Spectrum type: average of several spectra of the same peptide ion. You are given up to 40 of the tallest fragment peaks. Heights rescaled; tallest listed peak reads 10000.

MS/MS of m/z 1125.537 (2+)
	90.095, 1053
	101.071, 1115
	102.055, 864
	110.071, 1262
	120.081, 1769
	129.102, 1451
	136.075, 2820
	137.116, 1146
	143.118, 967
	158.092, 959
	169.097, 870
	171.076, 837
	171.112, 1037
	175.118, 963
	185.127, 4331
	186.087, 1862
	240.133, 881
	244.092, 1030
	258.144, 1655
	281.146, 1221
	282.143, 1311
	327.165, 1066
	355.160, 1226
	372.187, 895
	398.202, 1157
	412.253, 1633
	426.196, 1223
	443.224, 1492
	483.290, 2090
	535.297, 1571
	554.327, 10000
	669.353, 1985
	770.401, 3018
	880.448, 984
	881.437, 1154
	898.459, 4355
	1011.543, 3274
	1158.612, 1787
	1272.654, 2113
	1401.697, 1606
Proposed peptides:
1) SGLNAENYENFIQTDAAINR[+10.0083] (secure, 99%)
Mods: a heavy SILAC label on R20
Formula: C89[13C]6H146N24[15N]4O35
Calculated mass: 2249.0588 Da
Source protein: Periplasmic serine endoprotease DegP (degP, P0C0V0)
Position in protein: 214-233
Species: Escherichia coli
Residues whose order the peaks leave open: S1-L3, E6-Y8, I18-N19
Annotated peaks: imm(Q) (101.071); imm(E) (102.055); imm(F) (120.081); imm(Y) (136.075); GL-CO internal (143.118); NA-CO internal (158.092); GL internal (171.112); y1 (185.127); NA internal (186.087); b3-H2O (240.133); EN internal (244.092); b3 (258.144); y2-NH3 (282.143); b4-NH3 (355.160); b4 (372.187); y3 (412.253); b5-NH3 (426.196); b5 (443.224); y4 (483.290); y5 (554.327); y6 (669.353); y7 (770.401); y8-H2O (880.448); y8-NH3 (881.437); y8 (898.459); y9 (1011.543); y10 (1158.612); y11 (1272.654); y12 (1401.697)

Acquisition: Sampled organism(s): Escherichia coli. How were the ions fragmented? By HCD.